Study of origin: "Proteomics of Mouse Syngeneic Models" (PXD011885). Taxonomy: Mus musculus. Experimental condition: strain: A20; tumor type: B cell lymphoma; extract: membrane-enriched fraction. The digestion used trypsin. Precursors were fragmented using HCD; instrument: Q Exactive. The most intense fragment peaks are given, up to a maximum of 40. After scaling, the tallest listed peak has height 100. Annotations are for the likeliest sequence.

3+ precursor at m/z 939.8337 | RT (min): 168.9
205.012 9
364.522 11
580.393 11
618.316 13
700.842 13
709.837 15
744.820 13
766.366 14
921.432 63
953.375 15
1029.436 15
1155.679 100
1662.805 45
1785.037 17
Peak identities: 618.316: y6+, 1155.679: y11+, 921.432: b9+, 709.837: b14++, 1662.805: b16+, 700.842: b14-H2O++, 766.366: b15-H2O++
Top hit: C[Pyro-carbamidomethyl]GPKPPPGFPGLETMLPLLLTAVSEGR
Reliability: unlikely
Observed mass: 2816.479 Da